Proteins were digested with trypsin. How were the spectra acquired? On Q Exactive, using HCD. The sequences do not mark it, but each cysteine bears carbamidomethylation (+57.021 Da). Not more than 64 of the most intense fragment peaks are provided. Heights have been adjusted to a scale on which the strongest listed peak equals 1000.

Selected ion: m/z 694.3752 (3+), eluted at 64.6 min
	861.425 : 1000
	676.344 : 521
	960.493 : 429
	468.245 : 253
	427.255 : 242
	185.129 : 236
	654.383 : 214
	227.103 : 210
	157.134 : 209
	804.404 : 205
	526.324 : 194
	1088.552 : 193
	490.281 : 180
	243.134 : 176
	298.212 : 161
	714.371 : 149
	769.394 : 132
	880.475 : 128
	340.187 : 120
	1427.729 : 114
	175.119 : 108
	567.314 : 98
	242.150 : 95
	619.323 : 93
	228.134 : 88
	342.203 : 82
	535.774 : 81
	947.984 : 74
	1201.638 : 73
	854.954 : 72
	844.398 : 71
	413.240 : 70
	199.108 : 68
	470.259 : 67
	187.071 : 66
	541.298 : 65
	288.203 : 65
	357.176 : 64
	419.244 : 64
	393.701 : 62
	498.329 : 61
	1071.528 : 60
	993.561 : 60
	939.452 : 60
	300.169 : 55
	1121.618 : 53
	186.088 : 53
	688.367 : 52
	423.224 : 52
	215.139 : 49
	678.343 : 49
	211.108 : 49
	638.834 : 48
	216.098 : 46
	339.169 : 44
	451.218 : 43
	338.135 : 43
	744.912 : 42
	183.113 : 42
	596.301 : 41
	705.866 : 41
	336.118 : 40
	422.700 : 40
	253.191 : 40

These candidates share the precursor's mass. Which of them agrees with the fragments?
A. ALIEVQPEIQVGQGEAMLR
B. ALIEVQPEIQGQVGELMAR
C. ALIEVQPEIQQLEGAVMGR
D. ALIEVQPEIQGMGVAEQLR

(A)

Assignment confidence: 0.99
Ion assignments: 157.134: a2, 175.119: y1, 185.129: b2, 186.088: int(GQ), 187.071: int(GE), 199.108: int(PE-CO), 215.139: int(IE-CO), 227.103: int(PE), 228.134: int(VQ), 242.150: int(IQ), 243.134: int(IE), 288.203: y2, 298.212: b3, 339.169: int(EVQ-H2O), 340.187: int(PEI), 342.203: int(IEV), 357.176: int(EVQ), 393.701: y7-H2O^2, 419.244: y3, 422.700: y8-NH3^2, 427.255: b4, 468.245: int(QPEI), 470.259: int(IEVQ), 490.281: y4, 498.329: a5, 526.324: b5, 535.774: y10-H2O^2, 567.314: int(PEIQV), 619.323: y5, 654.383: b6, 676.344: y6, 688.367: prec-H2O^3, 714.371: y13^2, 769.394: y14-H2O^2, 804.404: y7, 844.398: y8-NH3, 861.425: y8, 880.475: b8, 960.493: y9, 993.561: b9, 1071.528: y10-NH3, 1088.552: y10, 1121.618: b10, 1201.638: y11, 1427.729: y13